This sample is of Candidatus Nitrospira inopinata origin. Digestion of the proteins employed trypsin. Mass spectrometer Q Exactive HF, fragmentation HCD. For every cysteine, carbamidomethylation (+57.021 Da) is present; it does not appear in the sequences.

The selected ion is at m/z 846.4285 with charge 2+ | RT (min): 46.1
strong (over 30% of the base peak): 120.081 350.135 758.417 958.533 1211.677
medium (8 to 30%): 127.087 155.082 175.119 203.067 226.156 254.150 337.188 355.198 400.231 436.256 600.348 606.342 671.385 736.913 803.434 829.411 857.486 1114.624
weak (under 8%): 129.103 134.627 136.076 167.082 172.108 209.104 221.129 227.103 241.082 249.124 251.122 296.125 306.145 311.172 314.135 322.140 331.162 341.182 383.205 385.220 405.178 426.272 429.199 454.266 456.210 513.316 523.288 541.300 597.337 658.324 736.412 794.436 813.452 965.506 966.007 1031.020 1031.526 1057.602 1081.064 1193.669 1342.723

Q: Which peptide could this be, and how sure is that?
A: SDFMPGVTVSASLPAGR (secure)

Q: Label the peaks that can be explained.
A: immonium F 120.081, internal PG-CO 127.087, internal PG 155.082, y1+ 175.119, b2+ 203.067, internal PGV 254.150, a3+ 322.140, b3+ 350.135, internal PGVT 355.198, y4-NH3+ 383.205, y4+ 400.231, internal PGVTV 454.266, y5+ 513.316, internal PGVTVS 541.300, y13-H2O++ 597.337, y6+ 600.348, y13++ 606.342, y7+ 671.385, y8+ 758.417, y9+ 857.486, y10+ 958.533, y11+ 1057.602, y12+ 1114.624, y13-H2O+ 1193.669, y13+ 1211.677, y14+ 1342.723

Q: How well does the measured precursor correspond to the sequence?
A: The mass error is +4.5 ppm, as the calculated m/z is 846.4247.

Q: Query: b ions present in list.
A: b2 and b3.

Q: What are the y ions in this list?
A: y1, y4, y5, y6, y7, y8, y9, y10, y11, y12, y13 and y14.